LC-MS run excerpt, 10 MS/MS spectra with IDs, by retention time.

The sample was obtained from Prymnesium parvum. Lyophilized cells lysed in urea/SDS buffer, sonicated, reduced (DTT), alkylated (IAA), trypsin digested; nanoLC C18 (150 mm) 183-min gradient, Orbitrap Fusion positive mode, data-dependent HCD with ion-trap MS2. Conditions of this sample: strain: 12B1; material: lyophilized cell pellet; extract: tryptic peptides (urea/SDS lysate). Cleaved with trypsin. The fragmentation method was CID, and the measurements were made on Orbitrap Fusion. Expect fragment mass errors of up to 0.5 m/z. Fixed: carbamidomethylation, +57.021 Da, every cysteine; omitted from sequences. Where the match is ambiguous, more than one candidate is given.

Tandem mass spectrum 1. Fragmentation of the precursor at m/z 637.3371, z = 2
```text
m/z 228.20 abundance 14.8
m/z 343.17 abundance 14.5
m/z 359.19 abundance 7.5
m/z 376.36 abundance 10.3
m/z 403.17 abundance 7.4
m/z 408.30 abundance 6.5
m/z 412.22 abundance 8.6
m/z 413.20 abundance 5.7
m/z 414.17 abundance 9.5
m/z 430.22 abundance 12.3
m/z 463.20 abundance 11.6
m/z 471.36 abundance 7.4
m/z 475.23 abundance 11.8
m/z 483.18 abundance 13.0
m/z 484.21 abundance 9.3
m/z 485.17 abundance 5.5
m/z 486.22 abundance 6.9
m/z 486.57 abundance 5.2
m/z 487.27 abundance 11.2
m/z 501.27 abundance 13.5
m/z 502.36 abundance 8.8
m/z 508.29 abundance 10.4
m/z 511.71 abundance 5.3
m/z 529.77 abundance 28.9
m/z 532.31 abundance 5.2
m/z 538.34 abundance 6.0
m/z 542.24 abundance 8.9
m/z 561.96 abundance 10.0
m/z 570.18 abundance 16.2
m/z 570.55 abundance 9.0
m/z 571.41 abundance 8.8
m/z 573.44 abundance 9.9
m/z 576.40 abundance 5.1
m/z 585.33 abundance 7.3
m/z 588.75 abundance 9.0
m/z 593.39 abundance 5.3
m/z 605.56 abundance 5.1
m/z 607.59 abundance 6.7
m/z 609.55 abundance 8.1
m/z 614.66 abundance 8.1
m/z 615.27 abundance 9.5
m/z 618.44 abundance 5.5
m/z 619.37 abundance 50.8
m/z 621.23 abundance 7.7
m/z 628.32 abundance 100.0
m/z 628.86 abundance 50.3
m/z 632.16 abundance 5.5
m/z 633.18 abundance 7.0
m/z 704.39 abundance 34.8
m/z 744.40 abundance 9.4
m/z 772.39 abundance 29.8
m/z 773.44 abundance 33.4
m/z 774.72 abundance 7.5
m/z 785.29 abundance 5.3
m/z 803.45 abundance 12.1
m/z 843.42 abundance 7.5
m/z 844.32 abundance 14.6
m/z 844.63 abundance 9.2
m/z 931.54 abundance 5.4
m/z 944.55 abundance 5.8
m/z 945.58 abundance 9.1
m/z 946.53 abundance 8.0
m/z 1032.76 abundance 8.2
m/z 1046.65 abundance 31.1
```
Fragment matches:
y3 +QTK 376.36
y4 +V 475.23
y5 +T 576.40
y7 +AG 704.39
y8 +V 803.45
y9 +Q 931.54
y10 +D 1046.65
b2 +VQ 228.20
b3 +D 343.17
b4 +Q 471.36
b5 +V 570.18
y3-NH3 359.19
y6-H2O 615.27
a5 542.24
precursor-H2O++ 628.32
Call: VQDQVAGTVQTK [confident]
Calculated monoisotopic mass: 1272.6674 Da
Cleavages seen: 7 of 11
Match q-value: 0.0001
Taxon: Prymnesium parvum

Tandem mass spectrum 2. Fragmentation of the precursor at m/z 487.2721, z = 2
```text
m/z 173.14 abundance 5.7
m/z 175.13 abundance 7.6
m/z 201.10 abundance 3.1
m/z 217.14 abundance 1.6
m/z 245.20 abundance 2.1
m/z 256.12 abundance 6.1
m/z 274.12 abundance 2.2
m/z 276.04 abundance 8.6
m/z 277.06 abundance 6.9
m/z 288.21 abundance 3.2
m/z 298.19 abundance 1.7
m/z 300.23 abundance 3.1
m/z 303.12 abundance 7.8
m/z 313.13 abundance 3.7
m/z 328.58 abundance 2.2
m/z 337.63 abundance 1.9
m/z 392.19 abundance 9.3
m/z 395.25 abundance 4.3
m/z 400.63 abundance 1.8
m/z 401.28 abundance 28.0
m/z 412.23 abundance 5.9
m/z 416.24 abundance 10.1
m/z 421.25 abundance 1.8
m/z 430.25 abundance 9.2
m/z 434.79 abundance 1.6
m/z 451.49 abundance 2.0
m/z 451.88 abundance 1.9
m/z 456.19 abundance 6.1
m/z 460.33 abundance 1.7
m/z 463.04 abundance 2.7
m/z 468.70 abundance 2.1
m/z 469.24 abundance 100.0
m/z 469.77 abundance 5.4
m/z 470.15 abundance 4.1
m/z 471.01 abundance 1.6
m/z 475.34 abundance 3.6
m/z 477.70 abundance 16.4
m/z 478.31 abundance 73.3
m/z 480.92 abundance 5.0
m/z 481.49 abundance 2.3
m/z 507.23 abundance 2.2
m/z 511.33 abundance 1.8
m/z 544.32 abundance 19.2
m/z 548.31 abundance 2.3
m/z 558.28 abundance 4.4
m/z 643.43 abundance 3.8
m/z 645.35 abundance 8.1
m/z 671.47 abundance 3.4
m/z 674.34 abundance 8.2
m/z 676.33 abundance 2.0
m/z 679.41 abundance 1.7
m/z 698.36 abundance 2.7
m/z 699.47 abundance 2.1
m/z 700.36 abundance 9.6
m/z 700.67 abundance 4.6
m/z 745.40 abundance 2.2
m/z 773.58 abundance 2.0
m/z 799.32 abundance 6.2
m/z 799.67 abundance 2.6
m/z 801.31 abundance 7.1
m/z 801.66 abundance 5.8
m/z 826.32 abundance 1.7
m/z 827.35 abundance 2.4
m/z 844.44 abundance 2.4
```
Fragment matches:
y1 +R 175.13
y3 +LQ 416.24
y4 +Q 544.32
y6 +GV 700.36
y7 +T 801.31
y7++ 401.28
b2 +AT 173.14
b3 +T 274.12
b5 +GV 430.25
b6 +Q 558.28
b7 +L 671.47
b8 +Q 799.32
y7-H2O++ 392.19
b3-H2O 256.12
b4-H2O 313.13
b5-H2O 412.23
precursor-H2O++ 478.31
Call: ATTGVQLQR [confident]
Calculated monoisotopic mass: 972.5352 Da
Cleavages seen: 6 of 8
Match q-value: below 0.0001
Taxon: Prymnesium parvum

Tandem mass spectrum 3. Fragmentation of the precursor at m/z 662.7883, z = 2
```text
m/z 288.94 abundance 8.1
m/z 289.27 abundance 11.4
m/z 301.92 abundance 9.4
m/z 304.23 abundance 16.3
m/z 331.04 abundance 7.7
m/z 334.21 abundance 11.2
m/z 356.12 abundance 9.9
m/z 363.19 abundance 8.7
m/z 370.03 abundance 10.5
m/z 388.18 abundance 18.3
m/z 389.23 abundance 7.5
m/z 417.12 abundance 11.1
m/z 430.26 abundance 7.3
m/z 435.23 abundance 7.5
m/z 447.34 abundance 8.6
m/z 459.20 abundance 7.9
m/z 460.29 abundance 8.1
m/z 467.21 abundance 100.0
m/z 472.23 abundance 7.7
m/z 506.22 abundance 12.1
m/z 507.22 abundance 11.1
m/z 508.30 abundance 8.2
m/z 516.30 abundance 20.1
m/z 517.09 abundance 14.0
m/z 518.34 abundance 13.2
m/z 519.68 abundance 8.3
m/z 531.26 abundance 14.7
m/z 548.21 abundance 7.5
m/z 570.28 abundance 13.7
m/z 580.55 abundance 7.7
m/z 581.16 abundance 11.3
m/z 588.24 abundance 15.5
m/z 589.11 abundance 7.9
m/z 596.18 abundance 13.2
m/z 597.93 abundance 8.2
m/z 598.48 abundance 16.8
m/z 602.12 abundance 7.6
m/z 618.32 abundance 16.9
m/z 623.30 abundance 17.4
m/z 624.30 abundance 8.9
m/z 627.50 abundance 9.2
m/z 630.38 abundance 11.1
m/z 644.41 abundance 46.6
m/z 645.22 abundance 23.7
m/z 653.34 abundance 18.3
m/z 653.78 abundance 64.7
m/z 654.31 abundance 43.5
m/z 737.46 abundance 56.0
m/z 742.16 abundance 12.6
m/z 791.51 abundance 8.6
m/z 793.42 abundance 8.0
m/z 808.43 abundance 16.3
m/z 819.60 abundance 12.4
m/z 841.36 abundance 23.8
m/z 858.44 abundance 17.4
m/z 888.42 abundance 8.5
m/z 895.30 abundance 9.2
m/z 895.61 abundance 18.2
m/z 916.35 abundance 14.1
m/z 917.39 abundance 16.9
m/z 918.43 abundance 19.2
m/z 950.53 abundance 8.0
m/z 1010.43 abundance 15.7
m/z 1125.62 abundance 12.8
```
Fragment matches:
y2 +ER 304.23
y3 +Y 467.21
y5 +GV 623.30
y6 +N 737.46
y7 +A 808.43
y9 +DS 1010.43
y10 +D 1125.62
b5 430.26
b7 +SA 588.24
b10 +NGV 858.44
y4-H2O 548.21
b7-H2O 570.28
b10-NH3 841.36
precursor-H2O++ 653.78
b7 isotope 589.11
y5 isotope 624.30
Call: GAADDSANGVYER [confident]
Calculated monoisotopic mass: 1323.5691 Da
Cleavages seen: 8 of 12
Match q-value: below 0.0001
Taxon: Prymnesium parvum

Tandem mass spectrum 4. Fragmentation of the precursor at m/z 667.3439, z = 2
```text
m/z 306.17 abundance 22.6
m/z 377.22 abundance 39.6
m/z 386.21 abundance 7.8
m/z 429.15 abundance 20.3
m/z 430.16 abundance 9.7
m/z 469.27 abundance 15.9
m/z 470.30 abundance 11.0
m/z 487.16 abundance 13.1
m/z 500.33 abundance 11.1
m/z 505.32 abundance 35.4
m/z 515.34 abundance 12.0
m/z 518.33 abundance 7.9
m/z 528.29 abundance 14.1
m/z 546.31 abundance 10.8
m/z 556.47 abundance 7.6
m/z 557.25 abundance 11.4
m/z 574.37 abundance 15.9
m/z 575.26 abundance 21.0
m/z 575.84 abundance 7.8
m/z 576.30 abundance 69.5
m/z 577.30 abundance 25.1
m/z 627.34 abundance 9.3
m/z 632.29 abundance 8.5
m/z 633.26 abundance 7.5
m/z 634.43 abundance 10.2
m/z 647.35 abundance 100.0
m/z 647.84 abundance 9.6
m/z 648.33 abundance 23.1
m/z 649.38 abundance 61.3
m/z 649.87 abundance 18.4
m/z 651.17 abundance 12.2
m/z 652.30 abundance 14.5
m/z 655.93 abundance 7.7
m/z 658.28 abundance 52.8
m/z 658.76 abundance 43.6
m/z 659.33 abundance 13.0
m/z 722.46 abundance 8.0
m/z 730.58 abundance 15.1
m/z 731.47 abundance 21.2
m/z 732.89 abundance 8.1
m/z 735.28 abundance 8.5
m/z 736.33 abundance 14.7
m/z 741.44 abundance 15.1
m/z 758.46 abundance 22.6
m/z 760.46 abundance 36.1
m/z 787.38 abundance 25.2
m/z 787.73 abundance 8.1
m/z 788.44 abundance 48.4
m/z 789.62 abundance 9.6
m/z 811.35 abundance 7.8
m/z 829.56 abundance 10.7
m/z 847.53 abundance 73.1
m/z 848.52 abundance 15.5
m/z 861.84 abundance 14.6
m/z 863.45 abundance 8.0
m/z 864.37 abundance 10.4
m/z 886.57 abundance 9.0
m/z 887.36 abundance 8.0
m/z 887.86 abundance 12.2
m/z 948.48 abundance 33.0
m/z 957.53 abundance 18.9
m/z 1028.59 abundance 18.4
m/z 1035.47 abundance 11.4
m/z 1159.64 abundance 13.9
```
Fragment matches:
y2 +MR 306.17
y3 +A 377.22
y4 +Q 505.32
y5 +A 576.30
y6 +A 647.35
y7 +I 760.46
y8 +S 847.53
y9 +T 948.48
y10 +S 1035.47
y10++ 518.33
b4 386.21
b6 +TS 574.37
b8 +IA 758.46
b9 +A 829.56
b10 +Q 957.53
b11 +A 1028.59
b12 +M 1159.64
b5-H2O 469.27
b6-H2O 556.47
b6-NH3 557.25
b8-NH3 741.44
b9-H2O 811.35
a6 546.31
precursor-H2O++ 658.28
y5 isotope 577.30
y8 isotope 848.52
Call: LANSTSIAAQAMR [confident]
Calculated monoisotopic mass: 1332.6820 Da
Cleavages seen: 10 of 12
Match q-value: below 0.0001

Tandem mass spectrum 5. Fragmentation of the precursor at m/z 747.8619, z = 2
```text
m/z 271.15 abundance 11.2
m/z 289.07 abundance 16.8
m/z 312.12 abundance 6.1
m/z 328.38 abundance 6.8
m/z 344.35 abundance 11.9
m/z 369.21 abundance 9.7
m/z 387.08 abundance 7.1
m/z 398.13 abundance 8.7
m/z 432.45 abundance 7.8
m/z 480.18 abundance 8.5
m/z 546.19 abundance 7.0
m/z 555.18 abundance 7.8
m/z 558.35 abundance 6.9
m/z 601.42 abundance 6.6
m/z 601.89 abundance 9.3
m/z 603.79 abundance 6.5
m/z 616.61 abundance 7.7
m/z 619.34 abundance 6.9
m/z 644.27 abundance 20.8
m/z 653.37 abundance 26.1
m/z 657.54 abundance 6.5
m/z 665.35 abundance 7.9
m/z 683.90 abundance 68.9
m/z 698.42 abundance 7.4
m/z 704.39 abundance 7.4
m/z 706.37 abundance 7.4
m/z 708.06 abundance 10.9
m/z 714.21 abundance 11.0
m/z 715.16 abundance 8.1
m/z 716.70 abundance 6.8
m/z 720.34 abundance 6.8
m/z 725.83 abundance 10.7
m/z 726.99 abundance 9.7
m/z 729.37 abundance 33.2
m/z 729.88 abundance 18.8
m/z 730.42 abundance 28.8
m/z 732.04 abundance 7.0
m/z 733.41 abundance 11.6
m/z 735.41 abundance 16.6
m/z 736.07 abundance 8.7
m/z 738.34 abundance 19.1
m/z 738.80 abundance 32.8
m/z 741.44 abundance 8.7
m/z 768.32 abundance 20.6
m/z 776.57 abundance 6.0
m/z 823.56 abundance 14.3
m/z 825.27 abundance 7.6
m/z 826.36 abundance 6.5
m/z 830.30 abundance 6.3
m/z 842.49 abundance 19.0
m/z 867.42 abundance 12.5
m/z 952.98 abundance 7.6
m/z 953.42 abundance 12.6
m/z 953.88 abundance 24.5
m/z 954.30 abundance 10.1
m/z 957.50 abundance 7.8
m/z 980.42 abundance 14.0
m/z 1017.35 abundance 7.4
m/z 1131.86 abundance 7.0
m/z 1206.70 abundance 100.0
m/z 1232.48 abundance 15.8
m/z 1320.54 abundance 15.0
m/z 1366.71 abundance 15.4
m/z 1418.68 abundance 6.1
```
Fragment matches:
y5 653.37
y6 +D 768.32
y7 +V 867.42
y8 +L 980.42
y9++ +E 555.18
y10 +P 1206.70
y11 +C 1366.71
y11++ 683.90
b2 +KC 289.07
b7 842.49
b11 1320.54
b2-H2O 271.15
b3-NH3 369.21
b7-NH3 825.27
precursor-H2O++ 738.80
Call: KCPELVDTYVDR [confident]
Calculated monoisotopic mass: 1493.7184 Da
Cleavages seen: 8 of 11
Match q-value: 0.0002
Taxon: Prymnesium parvum

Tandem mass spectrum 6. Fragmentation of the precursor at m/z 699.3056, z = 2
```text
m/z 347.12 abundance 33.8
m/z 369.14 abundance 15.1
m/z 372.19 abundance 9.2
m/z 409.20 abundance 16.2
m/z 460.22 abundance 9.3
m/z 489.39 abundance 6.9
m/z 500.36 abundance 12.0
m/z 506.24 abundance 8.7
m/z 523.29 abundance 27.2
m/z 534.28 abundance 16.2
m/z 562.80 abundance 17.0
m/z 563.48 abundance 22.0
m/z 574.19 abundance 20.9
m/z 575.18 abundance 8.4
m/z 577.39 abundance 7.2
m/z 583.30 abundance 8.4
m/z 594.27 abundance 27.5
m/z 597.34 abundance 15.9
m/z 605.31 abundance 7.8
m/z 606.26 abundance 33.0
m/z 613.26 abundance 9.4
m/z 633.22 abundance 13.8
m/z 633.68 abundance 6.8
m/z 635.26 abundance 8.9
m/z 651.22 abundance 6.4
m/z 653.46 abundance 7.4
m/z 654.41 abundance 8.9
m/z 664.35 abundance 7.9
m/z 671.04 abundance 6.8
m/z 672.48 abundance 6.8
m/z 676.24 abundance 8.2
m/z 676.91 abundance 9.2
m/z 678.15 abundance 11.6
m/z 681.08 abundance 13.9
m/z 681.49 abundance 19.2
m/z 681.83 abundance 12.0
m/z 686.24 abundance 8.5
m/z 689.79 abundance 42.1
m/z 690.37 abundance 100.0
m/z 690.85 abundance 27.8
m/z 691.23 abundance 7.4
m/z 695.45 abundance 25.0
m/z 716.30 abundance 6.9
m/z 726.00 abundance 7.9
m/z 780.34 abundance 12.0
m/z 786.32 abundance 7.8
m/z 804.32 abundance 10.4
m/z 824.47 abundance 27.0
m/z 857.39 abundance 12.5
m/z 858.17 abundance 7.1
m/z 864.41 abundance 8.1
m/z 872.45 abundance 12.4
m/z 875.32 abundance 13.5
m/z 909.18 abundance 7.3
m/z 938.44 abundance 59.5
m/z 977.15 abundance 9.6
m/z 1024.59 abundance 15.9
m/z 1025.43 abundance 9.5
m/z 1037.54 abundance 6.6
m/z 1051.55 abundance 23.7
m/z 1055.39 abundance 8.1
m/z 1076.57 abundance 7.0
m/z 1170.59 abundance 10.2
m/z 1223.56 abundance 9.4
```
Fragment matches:
y3 +SFR 409.20
y4 +N 523.29
y5 +A 594.27
y6 +T 695.45
y7 +E 824.47
y8 +N 938.44
y9 +L 1051.55
y10++ +C 606.26
b3 +DAC 347.12
b4 +L 460.22
b5 +N 574.19
b7 +ET 804.32
b8 +A 875.32
b10 +NS 1076.57
b11 +F 1223.56
y4-NH3 506.24
y5-NH3 577.39
b6-NH3 686.24
b7-H2O 786.32
b8-H2O 857.39
precursor-H2O++ 690.37
b5 isotope 575.18
Call: DACLNETANSFR [confident]
Calculated monoisotopic mass: 1396.6041 Da
Cleavages seen: 10 of 11
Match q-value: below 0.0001
Taxon: Prymnesium parvum

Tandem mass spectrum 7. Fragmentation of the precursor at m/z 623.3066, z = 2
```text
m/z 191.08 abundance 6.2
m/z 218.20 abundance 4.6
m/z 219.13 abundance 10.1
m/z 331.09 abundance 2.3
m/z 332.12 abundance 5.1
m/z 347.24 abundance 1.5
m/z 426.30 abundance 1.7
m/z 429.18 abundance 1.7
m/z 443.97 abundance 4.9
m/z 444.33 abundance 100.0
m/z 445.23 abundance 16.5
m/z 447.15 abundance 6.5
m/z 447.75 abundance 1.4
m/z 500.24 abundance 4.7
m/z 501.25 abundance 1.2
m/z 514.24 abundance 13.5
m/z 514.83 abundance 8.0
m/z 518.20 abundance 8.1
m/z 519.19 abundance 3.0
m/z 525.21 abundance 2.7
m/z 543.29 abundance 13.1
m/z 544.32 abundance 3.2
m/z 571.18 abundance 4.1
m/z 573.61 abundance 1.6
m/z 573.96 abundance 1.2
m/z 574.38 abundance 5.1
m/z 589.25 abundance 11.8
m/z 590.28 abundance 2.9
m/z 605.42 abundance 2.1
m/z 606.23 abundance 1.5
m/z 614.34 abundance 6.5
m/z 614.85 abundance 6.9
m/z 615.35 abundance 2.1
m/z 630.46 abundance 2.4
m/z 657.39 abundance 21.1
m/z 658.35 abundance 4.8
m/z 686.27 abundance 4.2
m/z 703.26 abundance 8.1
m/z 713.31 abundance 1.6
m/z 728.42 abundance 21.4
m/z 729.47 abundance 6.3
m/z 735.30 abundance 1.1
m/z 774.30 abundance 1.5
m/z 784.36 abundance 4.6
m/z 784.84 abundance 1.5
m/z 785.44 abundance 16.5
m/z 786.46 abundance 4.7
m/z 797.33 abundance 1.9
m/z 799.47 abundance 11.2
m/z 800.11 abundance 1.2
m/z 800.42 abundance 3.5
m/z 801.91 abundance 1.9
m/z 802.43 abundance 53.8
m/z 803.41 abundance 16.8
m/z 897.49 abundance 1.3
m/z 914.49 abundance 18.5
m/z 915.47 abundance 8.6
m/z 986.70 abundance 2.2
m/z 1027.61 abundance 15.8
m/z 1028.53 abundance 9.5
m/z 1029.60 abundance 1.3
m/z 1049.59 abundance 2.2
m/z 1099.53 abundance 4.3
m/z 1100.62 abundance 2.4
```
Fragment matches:
y2 +AK 218.20
y3 +E 347.24
y4 +P 444.33
y5 +V 543.29
y6 +N 657.39
y7 +A 728.42
y8 +A 799.47
y9 +D 914.49
y10 +L 1027.61
y10++ 514.24
b2 +SM 219.13
b3 +L 332.12
b4 +D 447.15
b5 +A 518.20
b6 +A 589.25
b7 +N 703.26
b8 +V 802.43
b10 +PE 1028.53
b11 +A 1099.53
b4-H2O 429.18
b5-H2O 500.24
b7-NH3 686.27
b8-H2O 784.36
b8-NH3 785.44
a2 191.08
precursor-H2O++ 614.34
y4 isotope 445.23
b5-H2O isotope 501.25
b5 isotope 519.19
y5 isotope 544.32
b6 isotope 590.28
y6 isotope 658.35
y7 isotope 729.47
b8-NH3 isotope 786.46
b8 isotope 803.41
y9 isotope 915.47
b10 isotope 1029.60
b11 isotope 1100.62
Call: SMLDAANVPEAK [confident]
Calculated monoisotopic mass: 1244.6071 Da
Cleavages seen: 10 of 11
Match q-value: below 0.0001
Taxon: Prymnesium parvum

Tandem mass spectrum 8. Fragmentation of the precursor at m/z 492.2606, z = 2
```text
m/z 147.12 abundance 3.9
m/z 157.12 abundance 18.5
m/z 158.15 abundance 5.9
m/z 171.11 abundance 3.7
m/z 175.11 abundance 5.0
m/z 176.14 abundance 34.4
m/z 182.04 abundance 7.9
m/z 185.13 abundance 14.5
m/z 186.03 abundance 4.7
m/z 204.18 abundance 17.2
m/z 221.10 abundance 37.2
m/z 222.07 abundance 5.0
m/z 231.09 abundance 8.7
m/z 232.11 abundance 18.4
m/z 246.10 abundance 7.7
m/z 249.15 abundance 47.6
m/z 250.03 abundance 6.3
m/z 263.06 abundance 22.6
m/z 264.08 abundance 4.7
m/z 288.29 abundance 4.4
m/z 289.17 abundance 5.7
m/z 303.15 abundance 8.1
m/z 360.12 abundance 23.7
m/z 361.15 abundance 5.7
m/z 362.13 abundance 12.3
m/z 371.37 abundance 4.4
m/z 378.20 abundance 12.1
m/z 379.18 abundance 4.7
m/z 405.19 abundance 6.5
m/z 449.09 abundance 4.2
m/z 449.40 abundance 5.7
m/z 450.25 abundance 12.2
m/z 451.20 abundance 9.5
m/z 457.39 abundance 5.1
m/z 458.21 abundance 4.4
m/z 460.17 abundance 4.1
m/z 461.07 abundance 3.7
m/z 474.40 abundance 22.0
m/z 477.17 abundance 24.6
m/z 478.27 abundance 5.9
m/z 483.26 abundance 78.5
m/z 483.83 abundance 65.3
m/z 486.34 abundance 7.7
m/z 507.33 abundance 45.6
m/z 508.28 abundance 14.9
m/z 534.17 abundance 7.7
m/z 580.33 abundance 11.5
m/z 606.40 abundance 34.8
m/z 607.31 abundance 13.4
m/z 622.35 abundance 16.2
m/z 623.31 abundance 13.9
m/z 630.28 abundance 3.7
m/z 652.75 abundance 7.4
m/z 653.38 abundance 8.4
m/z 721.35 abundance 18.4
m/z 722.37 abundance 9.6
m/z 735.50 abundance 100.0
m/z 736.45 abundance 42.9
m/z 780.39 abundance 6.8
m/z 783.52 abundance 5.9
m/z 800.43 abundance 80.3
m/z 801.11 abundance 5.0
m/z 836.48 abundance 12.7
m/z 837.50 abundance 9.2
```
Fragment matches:
y1 +K 147.12
y2 +G 204.18
y3 +V 303.15
y4 +F 450.25
y5 +G 507.33
y6 +V 606.40
y7 +E 735.50
y8 +T 836.48
b2 +FT 249.15
b3 +E 378.20
b4 +V 477.17
b5 +G 534.17
b7 +FV 780.39
b2-H2O 231.09
b2-NH3 232.11
b3-H2O 360.12
a2 221.10
a6 653.38
precursor-H2O++ 483.26
b4 isotope 478.27
y5 isotope 508.28
y6 isotope 607.31
y7 isotope 736.45
Call: FTEVGFVGK [confident]
Calculated monoisotopic mass: 982.5124 Da
Cleavages seen: 8 of 8
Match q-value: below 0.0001
Taxon: Prymnesium parvum

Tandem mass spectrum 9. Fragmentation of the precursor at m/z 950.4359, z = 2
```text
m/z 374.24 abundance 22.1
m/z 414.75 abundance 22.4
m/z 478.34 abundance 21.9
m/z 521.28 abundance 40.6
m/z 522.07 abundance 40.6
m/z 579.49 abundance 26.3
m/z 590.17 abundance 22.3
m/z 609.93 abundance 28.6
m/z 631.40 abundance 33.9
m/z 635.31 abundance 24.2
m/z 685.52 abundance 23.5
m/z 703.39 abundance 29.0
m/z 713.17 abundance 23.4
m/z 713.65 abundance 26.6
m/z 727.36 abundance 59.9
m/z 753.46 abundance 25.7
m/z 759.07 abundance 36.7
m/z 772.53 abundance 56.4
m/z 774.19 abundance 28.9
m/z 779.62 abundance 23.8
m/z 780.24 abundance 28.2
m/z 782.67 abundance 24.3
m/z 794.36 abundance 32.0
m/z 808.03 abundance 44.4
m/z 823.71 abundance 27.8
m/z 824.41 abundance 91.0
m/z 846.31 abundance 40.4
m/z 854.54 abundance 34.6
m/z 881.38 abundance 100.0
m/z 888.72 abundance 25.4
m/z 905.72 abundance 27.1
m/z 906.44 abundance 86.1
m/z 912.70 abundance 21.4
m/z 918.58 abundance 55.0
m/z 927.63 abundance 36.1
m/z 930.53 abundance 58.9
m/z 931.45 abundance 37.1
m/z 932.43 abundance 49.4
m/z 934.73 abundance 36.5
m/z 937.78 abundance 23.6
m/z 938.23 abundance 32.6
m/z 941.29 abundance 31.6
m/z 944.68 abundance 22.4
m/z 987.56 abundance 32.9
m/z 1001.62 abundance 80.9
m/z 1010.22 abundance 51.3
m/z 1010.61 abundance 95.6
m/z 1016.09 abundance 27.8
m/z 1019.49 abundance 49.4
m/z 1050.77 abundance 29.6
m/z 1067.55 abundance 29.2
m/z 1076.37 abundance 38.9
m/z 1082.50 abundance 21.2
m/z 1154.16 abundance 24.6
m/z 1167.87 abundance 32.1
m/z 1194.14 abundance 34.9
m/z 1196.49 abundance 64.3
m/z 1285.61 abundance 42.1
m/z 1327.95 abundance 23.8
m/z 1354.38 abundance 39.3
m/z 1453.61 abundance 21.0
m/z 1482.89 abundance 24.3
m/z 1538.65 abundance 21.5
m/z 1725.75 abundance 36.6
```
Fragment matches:
y6 727.36
y7 +P 824.41
y8 +G 881.38
y9 +E 1010.61
y11 +SV 1196.49
b10 1019.49
b11 +G 1076.37
b17 1725.75
precursor-H2O++ 941.29
Call: GETVVSMSVEGPPPQDDR [fairly confident]
Calculated monoisotopic mass: 1898.8680 Da
Cleavages seen: 6 of 17
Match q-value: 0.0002
Taxon: Prymnesium parvum

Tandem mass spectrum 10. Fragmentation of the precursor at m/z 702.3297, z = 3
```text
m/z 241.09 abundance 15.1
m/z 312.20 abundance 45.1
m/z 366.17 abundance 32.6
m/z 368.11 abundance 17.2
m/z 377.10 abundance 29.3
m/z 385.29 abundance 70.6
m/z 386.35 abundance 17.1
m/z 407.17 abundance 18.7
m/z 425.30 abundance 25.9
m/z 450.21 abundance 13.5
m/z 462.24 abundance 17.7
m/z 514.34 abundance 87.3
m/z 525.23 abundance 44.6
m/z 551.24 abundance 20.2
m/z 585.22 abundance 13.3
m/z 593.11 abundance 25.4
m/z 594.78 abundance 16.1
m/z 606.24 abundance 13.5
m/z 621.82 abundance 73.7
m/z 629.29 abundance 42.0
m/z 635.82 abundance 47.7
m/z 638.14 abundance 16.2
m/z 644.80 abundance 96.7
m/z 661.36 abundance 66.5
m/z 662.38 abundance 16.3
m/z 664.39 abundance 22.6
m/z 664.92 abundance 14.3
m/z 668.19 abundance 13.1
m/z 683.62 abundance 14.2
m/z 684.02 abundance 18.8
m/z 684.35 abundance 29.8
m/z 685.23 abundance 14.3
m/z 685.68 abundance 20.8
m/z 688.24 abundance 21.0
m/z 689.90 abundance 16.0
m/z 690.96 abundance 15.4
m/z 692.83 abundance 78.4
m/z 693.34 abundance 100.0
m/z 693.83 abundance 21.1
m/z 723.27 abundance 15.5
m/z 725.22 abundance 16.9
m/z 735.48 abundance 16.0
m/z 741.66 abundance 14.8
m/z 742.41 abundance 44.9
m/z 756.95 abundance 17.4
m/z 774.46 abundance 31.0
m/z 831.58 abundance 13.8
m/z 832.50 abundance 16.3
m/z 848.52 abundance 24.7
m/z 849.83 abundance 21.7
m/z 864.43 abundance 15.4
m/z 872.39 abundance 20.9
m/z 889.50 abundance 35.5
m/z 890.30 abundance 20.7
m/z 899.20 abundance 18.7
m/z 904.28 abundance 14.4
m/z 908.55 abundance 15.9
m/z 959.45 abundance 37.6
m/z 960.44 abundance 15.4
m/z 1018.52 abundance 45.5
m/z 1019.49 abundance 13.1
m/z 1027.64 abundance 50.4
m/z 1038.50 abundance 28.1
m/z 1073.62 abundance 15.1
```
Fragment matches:
y3 +MEK 407.17
y5 +AW 664.39
y6 +A 735.48
y7 +L 848.52
y14++ 832.50
y16++ +GG 889.50
b4 385.29
b8 742.41
b12++ 629.29
b15++ +LAA 756.95
b4 isotope 386.35
Call: QQAGGQTAQQQMLAAWMEK [fairly confident]
Calculated monoisotopic mass: 2103.9830 Da
Cleavages seen: 9 of 18
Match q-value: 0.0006
Taxon: Prymnesium parvum